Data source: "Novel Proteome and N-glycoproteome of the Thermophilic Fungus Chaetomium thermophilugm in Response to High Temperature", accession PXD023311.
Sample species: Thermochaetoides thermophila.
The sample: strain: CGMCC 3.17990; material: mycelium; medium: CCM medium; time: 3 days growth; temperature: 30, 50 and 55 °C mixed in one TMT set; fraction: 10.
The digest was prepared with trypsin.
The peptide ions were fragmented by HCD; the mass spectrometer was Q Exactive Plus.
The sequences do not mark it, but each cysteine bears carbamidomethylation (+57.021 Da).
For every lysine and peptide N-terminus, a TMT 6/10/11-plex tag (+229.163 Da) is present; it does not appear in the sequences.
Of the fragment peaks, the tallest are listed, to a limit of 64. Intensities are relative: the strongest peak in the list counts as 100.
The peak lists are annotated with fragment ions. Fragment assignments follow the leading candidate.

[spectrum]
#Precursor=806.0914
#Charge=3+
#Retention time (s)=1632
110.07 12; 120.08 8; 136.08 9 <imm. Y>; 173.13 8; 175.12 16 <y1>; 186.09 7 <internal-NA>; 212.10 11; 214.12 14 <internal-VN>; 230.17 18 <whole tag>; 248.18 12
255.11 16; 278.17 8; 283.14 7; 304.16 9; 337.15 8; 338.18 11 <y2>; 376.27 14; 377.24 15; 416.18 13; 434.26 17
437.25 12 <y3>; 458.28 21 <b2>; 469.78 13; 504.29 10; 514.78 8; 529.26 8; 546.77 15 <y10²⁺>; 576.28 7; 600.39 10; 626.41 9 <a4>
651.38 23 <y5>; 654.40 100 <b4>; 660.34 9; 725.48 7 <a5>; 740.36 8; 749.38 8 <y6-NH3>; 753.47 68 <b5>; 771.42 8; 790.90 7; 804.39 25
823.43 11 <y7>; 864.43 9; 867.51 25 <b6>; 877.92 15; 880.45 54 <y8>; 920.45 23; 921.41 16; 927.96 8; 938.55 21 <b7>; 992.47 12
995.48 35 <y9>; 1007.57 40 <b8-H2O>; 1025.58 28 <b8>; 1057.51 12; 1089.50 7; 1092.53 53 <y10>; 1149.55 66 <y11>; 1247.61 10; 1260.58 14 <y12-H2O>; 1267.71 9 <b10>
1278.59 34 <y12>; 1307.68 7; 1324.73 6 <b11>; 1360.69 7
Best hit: DLPVVNASIEGPN[Deamidated]GGDTIVYR, confident, 99%
Mods: deamidation on N13 | Molecular formula: C103[13C]4H171N26[15N]O36 | Calculated monoisotopic mass: 2415.2485 Da | Mass error: +1.6 ppm | Matched intensity: 65% | Cleavages seen: 16 of 20 | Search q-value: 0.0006 | Protein: dihydrolipoyllysine-residue succinyltransferase (CTHT_0048180, G0SAX9) | Protein positions: 261-281 | Neutral mass: 2415.252 Da | Order not shown by the fragments: D1-L2, P3-V4, G15-D16, T17-I18